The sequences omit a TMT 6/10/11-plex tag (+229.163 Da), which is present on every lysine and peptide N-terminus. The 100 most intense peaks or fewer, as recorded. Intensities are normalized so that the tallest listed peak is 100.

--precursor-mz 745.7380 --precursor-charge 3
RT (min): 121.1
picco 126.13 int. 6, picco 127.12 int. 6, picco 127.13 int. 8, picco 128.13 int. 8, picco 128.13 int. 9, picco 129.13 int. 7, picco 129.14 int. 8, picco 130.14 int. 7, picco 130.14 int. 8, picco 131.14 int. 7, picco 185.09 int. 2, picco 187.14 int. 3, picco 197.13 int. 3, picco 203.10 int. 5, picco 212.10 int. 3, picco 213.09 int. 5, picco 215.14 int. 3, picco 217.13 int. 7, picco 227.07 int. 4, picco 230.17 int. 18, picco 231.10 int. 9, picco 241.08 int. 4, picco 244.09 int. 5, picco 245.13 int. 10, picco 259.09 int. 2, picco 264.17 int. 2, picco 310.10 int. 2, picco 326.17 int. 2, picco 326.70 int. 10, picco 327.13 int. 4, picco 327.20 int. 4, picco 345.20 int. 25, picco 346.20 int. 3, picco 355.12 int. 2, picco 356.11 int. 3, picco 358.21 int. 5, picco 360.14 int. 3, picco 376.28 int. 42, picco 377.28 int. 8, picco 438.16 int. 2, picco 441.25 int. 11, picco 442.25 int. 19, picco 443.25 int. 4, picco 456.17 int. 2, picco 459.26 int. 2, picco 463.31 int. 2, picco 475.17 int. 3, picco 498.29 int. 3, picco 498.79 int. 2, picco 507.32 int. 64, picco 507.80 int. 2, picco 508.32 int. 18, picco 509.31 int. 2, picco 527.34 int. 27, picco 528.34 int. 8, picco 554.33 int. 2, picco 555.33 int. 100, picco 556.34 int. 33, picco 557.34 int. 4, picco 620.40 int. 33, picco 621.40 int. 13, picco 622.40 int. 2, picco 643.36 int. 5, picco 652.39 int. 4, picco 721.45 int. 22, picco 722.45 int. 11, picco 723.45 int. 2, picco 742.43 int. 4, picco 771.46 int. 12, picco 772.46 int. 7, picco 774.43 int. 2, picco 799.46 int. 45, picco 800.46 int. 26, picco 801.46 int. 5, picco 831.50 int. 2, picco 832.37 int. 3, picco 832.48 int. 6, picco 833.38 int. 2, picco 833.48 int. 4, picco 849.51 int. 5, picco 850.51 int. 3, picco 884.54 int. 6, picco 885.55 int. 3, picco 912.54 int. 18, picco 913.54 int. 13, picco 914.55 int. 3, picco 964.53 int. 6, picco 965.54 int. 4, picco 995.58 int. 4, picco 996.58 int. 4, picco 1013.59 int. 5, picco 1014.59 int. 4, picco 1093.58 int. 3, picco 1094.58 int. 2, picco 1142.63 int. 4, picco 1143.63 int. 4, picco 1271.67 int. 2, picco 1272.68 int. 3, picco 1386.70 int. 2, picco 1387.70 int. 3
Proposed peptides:
  DPIPFLTEEDQTLMK | 0.99
Modifications: only the fixed ones
Molecular formula: C95[13C]8H165N19[15N]2O31S
Calculated monoisotopic mass: 2234.1910 Da
Mass error: +0.5 ppm
Order not shown by the fragments: none
Peak labels:
m/z 126.13: tag reporter
m/z 127.12: tag reporter
m/z 127.13: tag reporter
m/z 128.13: tag reporter
m/z 128.13: tag reporter
m/z 129.13: tag reporter
m/z 129.14: tag reporter
m/z 130.14: tag reporter
m/z 130.14: tag reporter
m/z 131.14: tag reporter
m/z 187.14: internal LT-CO
m/z 197.13: internal LT-H2O
m/z 203.10: internal TE-CO
m/z 213.09: internal TE-H2O
m/z 215.14: internal LT
m/z 217.13: internal PF-CO
m/z 230.17: whole tag
m/z 231.10: internal TE
m/z 241.08: internal EE-H2O
m/z 244.09: internal DQ
m/z 245.13: internal PF
m/z 259.09: internal EE
m/z 345.20: b1+
m/z 346.20: b1+ isotope
m/z 358.21: internal IPF
m/z 360.14: internal TEE
m/z 376.28: y1+
m/z 377.28: y1+ isotope
m/z 442.25: b2+
m/z 443.25: b2+ isotope
m/z 459.26: internal PFLT
m/z 475.17: internal TEED
m/z 507.32: y2+
m/z 508.32: y2+ isotope
m/z 527.34: a3+
m/z 528.34: a3+ isotope
m/z 555.33: b3+
m/z 556.34: b3+ isotope
m/z 557.34: b3+ 2nd isotope
m/z 620.40: y3+
m/z 621.40: y3+ isotope
m/z 622.40: y3+ 2nd isotope
m/z 652.39: b4+
m/z 721.45: y4+
m/z 722.45: y4+ isotope
m/z 723.45: y4+ 2nd isotope
m/z 771.46: a5+
m/z 772.46: a5+ isotope
m/z 799.46: b5+
m/z 800.46: b5+ isotope
m/z 801.46: b5+ 2nd isotope
m/z 831.50: y5-H2O+
m/z 832.48: y5-NH3+
m/z 833.48: y5-NH3+ isotope
m/z 849.51: y5+
m/z 850.51: y5+ isotope
m/z 884.54: a6+
m/z 885.55: a6+ isotope
m/z 912.54: b6+
m/z 913.54: b6+ isotope
m/z 914.55: b6+ 2nd isotope
m/z 964.53: y6+
m/z 965.54: y6+ isotope
m/z 995.58: b7-H2O+
m/z 996.58: b7-H2O+ isotope
m/z 1013.59: b7+
m/z 1014.59: b7+ isotope
m/z 1093.58: y7+
m/z 1094.58: y7+ isotope
m/z 1142.63: b8+
m/z 1143.63: b8+ isotope
m/z 1271.67: b9+
m/z 1272.68: b9+ isotope
m/z 1386.70: b10+
m/z 1387.70: b10+ isotope

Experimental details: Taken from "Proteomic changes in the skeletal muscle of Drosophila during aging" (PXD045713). Sampled organism(s): Drosophila melanogaster. Conditions of this sample: run type: fraction series; strain: w1118; material: thorax (skeletal muscle), male; mixed conditions: age 1 week and 8 weeks; fraction: 13. Proteins were cut into peptides with trypsin. Instrument used: Orbitrap Fusion. Fragmentation used: HCD.